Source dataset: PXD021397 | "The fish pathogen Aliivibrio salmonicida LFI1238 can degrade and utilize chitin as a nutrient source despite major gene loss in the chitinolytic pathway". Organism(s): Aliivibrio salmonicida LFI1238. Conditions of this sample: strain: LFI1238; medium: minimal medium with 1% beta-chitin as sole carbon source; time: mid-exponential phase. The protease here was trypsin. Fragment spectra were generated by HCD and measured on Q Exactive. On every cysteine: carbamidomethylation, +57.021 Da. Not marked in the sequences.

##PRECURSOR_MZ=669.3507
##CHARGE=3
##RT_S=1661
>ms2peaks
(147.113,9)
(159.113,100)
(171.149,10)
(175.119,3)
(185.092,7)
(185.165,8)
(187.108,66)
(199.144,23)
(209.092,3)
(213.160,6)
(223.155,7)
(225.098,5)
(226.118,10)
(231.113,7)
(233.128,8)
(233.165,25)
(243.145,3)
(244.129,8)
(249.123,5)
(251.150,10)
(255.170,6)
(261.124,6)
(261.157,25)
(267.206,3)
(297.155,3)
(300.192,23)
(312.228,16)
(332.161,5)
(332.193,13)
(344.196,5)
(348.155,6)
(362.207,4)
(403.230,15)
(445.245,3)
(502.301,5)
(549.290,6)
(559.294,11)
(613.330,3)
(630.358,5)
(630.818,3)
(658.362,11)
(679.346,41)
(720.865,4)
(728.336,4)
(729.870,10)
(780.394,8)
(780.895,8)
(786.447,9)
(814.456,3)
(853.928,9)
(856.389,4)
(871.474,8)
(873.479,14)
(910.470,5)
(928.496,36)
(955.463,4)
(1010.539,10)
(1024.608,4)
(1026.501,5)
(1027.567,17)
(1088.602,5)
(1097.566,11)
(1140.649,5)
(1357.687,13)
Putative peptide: SVLFTTPYSHSGVQVAANK (99%)
PTMs: none | Calculated mass: 2005.0269 Da | Error: +1.7 ppm | Explained intensity: 66% | Backbone bonds with an ion: 16 of 18 | Source protein: Bacterial extracellular solute-binding protein (VSAL_II0445, B6ER69) | Observed mass: 2005.030 Da | Order taken from the database: S1-V2, G12-V13
Assignments: 147.11 is y1 | 159.11 is a2 | 185.17 is internal VL-28 | 187.11 is b2 | 213.16 is internal VL | 225.10 is internal SH | 231.11 is internal FT-18 | 233.13 is internal PY-28 | 243.15 is y2-18 | 244.13 is y2-17 | 249.12 is internal FT | 261.12 is internal PY | 261.16 is y2 | 300.19 is b3 | 332.19 is y3 | 344.20 is internal LFT-18 | 348.16 is internal PYS | 362.21 is internal LFT | 403.23 is y4 | 502.30 is y5 | 549.29 is y11^2 | 613.33 is y6-17 | 630.36 is y6 | 630.82 is y12^2 | 679.35 is y13^2 | 720.87 is y14-18^2 | 729.87 is y14^2 | 780.39 is y15^2 | 780.90 is y15^2+i | 786.45 is y8 | 853.93 is y16^2 | 873.48 is y9 | 910.47 is y17^2 | 1010.54 is y10 | 1097.57 is y11 | 1357.69 is y13
Probable co-eluting peptide: VVIVGGGVVGANAAR (2+, m/z 669.90): 175.12 is y1 | 199.14 is b2 | 312.23 is b3 | 559.29 is y6 | 658.36 is y7 | 814.46 is y9 | 871.47 is y10 | 928.50 is y11 | 1027.57 is y12 | 1140.65 is y13